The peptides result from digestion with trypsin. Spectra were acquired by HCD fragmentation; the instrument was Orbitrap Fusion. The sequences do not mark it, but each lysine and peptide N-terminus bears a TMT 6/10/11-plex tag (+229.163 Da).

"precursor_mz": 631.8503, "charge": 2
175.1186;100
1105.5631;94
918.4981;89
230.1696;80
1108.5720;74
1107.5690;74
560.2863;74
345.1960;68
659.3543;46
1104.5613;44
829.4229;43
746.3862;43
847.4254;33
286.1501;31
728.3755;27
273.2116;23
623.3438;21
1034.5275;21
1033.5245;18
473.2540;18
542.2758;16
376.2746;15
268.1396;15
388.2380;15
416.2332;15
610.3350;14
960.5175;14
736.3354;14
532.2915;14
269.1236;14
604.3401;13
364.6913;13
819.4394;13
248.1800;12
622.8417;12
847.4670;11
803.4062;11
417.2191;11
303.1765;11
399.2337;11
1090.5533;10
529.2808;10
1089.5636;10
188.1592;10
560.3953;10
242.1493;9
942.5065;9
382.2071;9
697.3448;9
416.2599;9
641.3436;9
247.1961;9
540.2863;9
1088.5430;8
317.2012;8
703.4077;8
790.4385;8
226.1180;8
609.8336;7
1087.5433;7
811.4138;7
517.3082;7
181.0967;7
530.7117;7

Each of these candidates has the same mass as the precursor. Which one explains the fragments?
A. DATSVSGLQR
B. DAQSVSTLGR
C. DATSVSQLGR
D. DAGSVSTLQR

Pick D, DAGSVSTLQR. Match counts for b and y ions: 9 for A, 5 for B, 5 for C and 17 for D.

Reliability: 99%
Fragment ions: 175.1186 is y1 | 230.1696 is tag ion | 242.1493 is int. LQ | 286.1501 is y2-NH3 | 303.1765 is y2 | 317.2012 is a1 | 345.1960 is b1 | 388.2380 is a2 | 399.2337 is y3-NH3 | 416.2332 is b2 | 416.2599 is y3 | 473.2540 is b3 | 517.3082 is y4 | 532.2915 is a4 | 542.2758 is b4-H2O | 560.2863 is b4 | 604.3401 is y5 | 622.8417 is precursor-H2O^2 | 641.3436 is b5-H2O | 659.3543 is b5 | 703.4077 is y6 | 728.3755 is b6-H2O | 746.3862 is b6 | 790.4385 is y7 | 819.4394 is a7 | 829.4229 is b7-H2O | 847.4254 is b7 | 847.4670 is y8 | 918.4981 is y9 | 942.5065 is b8-H2O | 960.5175 is b8